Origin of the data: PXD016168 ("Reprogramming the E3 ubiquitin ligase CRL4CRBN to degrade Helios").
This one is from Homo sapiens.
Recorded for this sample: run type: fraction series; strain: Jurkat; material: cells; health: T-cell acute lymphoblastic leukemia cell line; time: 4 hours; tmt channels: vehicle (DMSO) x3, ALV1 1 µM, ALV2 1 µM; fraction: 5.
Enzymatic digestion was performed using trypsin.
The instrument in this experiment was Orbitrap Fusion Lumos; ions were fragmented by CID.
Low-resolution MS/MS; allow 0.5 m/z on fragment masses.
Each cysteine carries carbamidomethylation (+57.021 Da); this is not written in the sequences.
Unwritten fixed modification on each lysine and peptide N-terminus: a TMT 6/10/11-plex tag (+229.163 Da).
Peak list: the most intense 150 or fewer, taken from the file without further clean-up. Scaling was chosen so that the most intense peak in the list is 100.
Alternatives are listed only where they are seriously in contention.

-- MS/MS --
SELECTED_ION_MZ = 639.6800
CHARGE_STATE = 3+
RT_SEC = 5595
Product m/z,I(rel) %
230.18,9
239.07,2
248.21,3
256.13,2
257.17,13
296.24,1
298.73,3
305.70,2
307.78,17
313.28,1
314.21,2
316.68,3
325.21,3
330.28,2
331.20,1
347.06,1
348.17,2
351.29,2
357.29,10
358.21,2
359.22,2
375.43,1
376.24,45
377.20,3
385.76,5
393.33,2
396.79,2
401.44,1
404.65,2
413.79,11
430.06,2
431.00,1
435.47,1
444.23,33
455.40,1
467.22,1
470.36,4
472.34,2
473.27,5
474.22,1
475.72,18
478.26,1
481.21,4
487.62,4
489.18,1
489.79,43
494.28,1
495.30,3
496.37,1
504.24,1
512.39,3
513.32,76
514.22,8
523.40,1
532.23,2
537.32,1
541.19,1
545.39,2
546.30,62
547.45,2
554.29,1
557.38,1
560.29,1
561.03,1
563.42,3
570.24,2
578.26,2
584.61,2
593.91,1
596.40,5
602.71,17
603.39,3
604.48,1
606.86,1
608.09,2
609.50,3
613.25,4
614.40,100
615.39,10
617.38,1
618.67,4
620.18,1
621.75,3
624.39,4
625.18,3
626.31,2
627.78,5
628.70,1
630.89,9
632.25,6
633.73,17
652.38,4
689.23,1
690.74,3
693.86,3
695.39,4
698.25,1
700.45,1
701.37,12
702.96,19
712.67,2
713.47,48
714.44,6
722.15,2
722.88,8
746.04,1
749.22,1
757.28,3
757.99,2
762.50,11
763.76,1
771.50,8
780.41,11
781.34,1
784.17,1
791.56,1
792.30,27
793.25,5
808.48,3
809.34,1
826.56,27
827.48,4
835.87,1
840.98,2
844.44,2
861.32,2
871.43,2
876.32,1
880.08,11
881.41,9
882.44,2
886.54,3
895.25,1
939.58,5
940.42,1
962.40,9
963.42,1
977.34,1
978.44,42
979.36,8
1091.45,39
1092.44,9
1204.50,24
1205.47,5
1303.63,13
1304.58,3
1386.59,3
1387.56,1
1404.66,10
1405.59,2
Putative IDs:
- QNCCWLLVTHK | 99%
Elemental formula: C79[13C]8H139N21[15N]2O21S2; Calculated mass: 1916.0166 Da; Precursor error: +0.8 ppm; Explained intensity: 73%; Bond coverage: 10 of 10; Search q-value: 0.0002; Protein: tRNA wybutosine-synthesizing protein 3 homolog (TYW3, Q6IPR3); Protein positions: 68-78; Organism: Homo sapiens; Neutral mass: 1916.018 Da
Fragment assignments:
* 257.17 = y2++
* 357.29 = y4++
* 376.24 = y1
* 377.20 = y1 iso1
* 413.79 = y5++
* 444.23 = a2
* 470.36 = y6++
* 472.34 = b2
* 489.79 = b5++
* 495.30 = y2-H2O
* 496.37 = y2-H2O iso1
* 513.32 = y2
* 514.22 = y2 iso1
* 546.30 = b6++
* 563.42 = y7++
* 596.40 = y3-H2O
* 602.71 = b7++
* 614.40 = y3
* 615.39 = y3 iso1
* 632.25 = b3
* 633.73 = precursor-H2O+++
* 652.38 = b8++
* 693.86 = b9-H2O++
* 695.39 = y4-H2O
* 702.96 = b9++
* 713.47 = y4
* 762.50 = b10-H2O++
* 780.41 = y10++
* 792.30 = b4
* 793.25 = b4 iso1
* 808.48 = y5-H2O
* 809.34 = y5-H2O iso1
* 826.56 = y5
* 827.48 = y5 iso1
* 939.58 = y6
* 940.42 = y6 iso1
* 978.44 = b5
* 979.36 = b5 iso1
* 1091.45 = b6
* 1092.44 = b6 iso1
* 1204.50 = b7
* 1205.47 = b7 iso1
* 1303.63 = b8
* 1304.58 = b8 iso1
* 1404.66 = b9
* 1405.59 = b9 iso1